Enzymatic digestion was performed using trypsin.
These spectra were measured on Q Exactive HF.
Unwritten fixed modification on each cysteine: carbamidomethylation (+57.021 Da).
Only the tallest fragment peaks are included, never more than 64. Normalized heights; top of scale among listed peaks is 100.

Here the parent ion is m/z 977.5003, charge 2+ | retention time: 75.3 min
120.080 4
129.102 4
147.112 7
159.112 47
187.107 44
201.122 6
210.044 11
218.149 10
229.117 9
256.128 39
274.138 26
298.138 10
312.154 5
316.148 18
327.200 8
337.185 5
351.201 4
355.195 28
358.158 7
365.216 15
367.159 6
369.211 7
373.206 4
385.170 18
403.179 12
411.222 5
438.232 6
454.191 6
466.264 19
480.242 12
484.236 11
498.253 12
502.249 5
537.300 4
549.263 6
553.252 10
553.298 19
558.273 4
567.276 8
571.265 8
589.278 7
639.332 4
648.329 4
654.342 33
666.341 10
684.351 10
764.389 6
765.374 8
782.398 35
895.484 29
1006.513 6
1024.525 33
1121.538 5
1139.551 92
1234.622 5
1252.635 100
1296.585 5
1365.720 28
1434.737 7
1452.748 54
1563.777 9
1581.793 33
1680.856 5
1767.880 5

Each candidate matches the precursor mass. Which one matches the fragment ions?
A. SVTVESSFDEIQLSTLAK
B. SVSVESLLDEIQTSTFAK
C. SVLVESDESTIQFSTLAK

B fits best.

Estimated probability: 99%
Ion assignments: imm(F) at 120.080, y1-H2O at 129.102, y1 at 147.112, a2 at 159.112, b2 at 187.107, y2-NH3 at 201.122, y2 at 218.149, internal VE at 229.117, b3-H2O at 256.128, b3 at 274.138, internal SVE-H2O at 298.138, internal SVE at 316.148, b4-H2O at 355.195, internal LDE at 358.158, y3 at 365.216, b4 at 373.206, internal SVES at 403.179, y4 at 466.264, b5-H2O at 484.236, b5 at 502.249, y5 at 553.298, b6-H2O at 571.265, b6 at 589.278, y6 at 654.342, b7-H2O at 684.351, y7-H2O at 764.389, y7-NH3 at 765.374, y7 at 782.398, y8 at 895.484, y9-H2O at 1006.513, y9 at 1024.525, y10-H2O at 1121.538, y10 at 1139.551, y11-H2O at 1234.622, y11 at 1252.635, y12 at 1365.720, y13-H2O at 1434.737, y13 at 1452.748, y14-H2O at 1563.777, y14 at 1581.793, y15 at 1680.856, y16 at 1767.880